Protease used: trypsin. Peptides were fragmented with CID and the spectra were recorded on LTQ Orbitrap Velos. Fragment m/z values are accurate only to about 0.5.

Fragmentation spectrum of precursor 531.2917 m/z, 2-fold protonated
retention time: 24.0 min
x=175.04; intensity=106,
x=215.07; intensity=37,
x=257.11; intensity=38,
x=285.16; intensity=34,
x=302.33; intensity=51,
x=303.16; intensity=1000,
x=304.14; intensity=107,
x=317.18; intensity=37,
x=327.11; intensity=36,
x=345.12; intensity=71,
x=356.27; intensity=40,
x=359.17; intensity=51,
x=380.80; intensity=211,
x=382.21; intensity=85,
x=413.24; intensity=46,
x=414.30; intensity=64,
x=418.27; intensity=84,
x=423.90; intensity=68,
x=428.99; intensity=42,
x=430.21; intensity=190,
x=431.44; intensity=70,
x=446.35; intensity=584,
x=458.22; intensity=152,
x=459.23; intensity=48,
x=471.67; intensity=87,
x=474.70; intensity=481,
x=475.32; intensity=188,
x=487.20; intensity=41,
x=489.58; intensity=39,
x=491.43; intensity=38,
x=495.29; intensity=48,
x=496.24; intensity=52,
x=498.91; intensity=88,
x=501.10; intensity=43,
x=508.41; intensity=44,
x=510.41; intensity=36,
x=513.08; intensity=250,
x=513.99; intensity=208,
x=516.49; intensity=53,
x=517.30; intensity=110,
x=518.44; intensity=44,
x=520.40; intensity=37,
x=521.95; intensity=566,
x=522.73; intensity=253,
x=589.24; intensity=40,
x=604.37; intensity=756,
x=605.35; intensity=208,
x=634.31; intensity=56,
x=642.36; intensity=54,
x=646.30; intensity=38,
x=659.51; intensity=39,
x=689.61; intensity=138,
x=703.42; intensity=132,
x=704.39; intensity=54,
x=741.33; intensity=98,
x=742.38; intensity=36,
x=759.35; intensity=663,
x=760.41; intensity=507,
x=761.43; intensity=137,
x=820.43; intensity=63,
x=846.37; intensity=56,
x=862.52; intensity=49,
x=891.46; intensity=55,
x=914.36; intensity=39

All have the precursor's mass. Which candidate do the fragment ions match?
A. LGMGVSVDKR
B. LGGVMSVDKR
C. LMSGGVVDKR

LGMGVSVDKR, listed as A. Matches (b and y ions) = 15 for A, 12 for B and 7 for C.

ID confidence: secure
Labelled peaks:
175.04,y1
303.16,y2
418.27,y3
517.30,y4
604.37,y5
703.42,y6
760.41,y7
380.80,y7^2+
891.46,y8
446.35,y8^2+
474.70,y9^2+
359.17,b4
458.22,b5
759.35,b8
741.33,b8-H2O
430.21,a5
521.95,parent-H2O^2+
459.23,b5 13C
518.44,y4 13C
605.35,y5 13C
704.39,y6 13C
761.43,y7 13C